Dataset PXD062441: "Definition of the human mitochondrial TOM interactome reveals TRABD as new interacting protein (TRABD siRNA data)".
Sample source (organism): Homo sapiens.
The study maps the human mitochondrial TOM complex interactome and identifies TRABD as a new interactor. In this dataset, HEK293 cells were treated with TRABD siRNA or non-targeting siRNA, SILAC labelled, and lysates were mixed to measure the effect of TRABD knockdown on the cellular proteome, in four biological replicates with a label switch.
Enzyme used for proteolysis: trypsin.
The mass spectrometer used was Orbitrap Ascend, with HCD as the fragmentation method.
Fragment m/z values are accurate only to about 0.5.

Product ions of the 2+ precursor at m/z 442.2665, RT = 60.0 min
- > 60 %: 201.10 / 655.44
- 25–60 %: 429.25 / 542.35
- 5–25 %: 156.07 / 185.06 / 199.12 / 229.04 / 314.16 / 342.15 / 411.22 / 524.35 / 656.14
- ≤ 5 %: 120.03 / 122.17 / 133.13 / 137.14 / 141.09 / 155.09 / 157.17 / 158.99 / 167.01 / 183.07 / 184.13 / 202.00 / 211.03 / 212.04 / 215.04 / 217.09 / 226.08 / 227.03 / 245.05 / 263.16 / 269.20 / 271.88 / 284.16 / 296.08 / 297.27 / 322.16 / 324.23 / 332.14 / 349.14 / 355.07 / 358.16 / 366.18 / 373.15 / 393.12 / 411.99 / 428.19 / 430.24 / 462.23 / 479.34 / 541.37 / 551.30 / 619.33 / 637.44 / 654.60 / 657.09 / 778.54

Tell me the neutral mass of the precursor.
With 1.00728 as the proton mass, (m/z − 1.00728) × 2 = 882.518 Da.

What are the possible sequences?
DIILPFR(+10) (prob. 0.99)

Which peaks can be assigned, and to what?
Imm-F = 120.03 | y1-H2O = 167.01 | y1 = 185.06 | a2 = 201.10 | b2 = 229.04 | y2 = 332.14 | b3 = 342.15 | y3-H2O = 411.22 | y3 = 429.25 | y3 13C = 430.24 | y4 = 542.35 | y5 = 655.44

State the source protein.
AP-2 complex subunit mu (AP2M1, Q96CW1), residues 282 to 288.

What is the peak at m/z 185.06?
m/z 185.06 is identified as y1, representing the last residue (R), charge 1+.

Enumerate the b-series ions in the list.
b2 and b3.